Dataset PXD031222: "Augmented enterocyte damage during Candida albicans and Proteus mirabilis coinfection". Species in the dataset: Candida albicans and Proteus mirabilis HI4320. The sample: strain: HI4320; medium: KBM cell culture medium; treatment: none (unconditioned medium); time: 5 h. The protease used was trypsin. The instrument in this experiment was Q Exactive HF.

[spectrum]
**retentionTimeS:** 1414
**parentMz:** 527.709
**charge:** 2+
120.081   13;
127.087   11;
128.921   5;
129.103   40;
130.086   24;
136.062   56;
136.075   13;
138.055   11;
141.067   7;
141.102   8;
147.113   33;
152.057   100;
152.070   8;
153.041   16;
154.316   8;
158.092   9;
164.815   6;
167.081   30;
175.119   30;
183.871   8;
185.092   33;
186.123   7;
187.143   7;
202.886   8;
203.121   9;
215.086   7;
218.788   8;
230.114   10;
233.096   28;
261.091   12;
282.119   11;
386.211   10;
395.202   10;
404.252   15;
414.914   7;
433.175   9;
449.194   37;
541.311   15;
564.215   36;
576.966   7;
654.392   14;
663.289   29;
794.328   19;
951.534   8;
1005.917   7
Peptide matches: {"EMMVDC(cam)NR": 0.99}
Mods: carbamidomethylation on C6
Chemical formula: C39H67N13O15S3
Calculated monoisotopic mass: 1053.4042 Da
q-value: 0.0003
Protein: Ecotin (eco, B4F0H3)
Precursor neutral mass: 1053.403 Da
Marked peaks: 158.092 (y(1)-NH3), 175.119 (y(1)), 233.096 (a(2)), 261.091 (b(2)), 449.194 (y(3)), 564.215 (y(4)), 663.289 (y(5)), 794.328 (y(6))